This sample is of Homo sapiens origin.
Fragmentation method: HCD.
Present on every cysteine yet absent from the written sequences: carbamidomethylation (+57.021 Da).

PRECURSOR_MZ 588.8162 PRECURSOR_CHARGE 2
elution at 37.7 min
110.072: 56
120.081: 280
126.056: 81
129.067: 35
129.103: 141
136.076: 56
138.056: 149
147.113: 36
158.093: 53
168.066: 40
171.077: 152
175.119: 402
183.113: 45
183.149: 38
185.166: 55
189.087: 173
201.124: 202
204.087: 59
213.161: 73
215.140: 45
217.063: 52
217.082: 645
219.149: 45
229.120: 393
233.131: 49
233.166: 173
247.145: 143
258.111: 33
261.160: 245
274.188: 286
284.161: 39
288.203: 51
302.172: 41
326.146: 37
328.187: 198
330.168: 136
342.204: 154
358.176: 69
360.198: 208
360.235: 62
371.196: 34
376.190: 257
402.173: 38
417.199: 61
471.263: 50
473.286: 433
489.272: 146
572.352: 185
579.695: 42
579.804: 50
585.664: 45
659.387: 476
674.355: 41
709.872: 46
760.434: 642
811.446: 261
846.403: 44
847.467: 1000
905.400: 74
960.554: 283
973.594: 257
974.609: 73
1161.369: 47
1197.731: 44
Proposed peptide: TDLSTSVLGQR
Est. probability: 99%
Close rivals: none close
Modifications: none | Molecular formula: C48H85N15O19 | Protein match: 2-Hydroxyacid oxidase 1 (HAO1, Q9UJM8) | Position in protein: 60-70 | Organism: Homo sapiens | Measured neutral mass: 1175.618 Da | Residues whose order the peaks leave open: T1-D2, G9-Q10
Fragment annotation: 158.093 [y1-NH3]; 175.119 [y1]; 183.113 [internal-LS-H2O]; 185.166 [internal-VL-CO]; 189.087 [a2]; 201.124 [internal-LS]; 213.161 [internal-VL]; 217.082 [b2]; 229.120 [internal-DL]; 302.172 [a3]; 330.168 [b3]; 360.198 [y3]; 417.199 [b4]; 473.286 [y4]; 572.352 [y5]; 579.804 [precursor-H2O++]; 659.387 [y6]; 760.434 [y7]; 847.467 [y8]; 960.554 [y9]